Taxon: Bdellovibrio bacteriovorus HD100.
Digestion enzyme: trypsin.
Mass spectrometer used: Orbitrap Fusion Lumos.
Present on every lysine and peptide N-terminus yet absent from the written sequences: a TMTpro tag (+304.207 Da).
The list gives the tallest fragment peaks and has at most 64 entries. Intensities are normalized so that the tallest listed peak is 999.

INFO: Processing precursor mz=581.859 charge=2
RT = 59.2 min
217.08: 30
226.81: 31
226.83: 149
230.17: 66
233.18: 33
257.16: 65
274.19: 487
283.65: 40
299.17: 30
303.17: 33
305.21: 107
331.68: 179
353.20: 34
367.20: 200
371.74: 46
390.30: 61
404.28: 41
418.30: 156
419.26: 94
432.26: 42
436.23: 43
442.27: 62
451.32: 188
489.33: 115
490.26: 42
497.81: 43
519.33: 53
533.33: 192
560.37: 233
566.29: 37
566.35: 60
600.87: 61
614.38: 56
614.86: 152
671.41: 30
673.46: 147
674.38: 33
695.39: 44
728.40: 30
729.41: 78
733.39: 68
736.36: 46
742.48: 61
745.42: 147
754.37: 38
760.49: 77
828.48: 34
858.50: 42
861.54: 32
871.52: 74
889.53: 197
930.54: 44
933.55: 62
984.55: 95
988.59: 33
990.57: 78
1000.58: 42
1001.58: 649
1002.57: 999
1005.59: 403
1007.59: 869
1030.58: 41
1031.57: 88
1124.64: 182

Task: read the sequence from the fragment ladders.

A precursor at m/z 581.859 with charge 2+ means a neutral mass of 1161.703 Da.

Series: y; read from: C-terminus; start: water plus a proton (19.018):
y2 274.19: +255.17 = a gap that may be R + V (this step gives no order)
y4 490.26: +216.07 = a gap that may be D + T, or E + S (this step gives no order)
y6 674.38: +184.12 = a gap that may be A + L/I (this step gives no order)
y7 745.42: +71.04 = A
Gap between the last y ion and the whole peptide (MH+): 417.29 = L/I with the terminal +304.21

Series: b; read from: N-terminus; start: a proton (1.007):
b1 418.30: +417.29 = L/I with the terminal +304.21
b2 489.33: +71.03 = A
b3 560.37: +71.04 = A
b4 673.46: +113.09 = L/I
b5 760.49: +87.03 = S
b6 889.53: +129.04 = E
(MH+ - H2O) less the final b ion: 255.17 = a gap that may be R + V (this step gives no order)

Result: LAALSE<gap 255.17>, incomplete where a mass is shown. Any L could be I.

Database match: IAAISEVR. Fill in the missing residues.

The gap of 255.17 is VR, calculated 255.170.
Its calculated mass is 1161.704 Da, and the precursor gives 1161.703.

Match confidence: confident
Ions assigned:
y2-NH3 257.16
y2 274.19
tag ion 305.21
a1 390.30
b1 418.30
b2 489.33
y4 490.26
b3 560.37
b4 673.46
y6 674.38
y7-NH3 728.40
b5-H2O 742.48
y7 745.42
b5 760.49
a6 861.54
b6-H2O 871.52
b6 889.53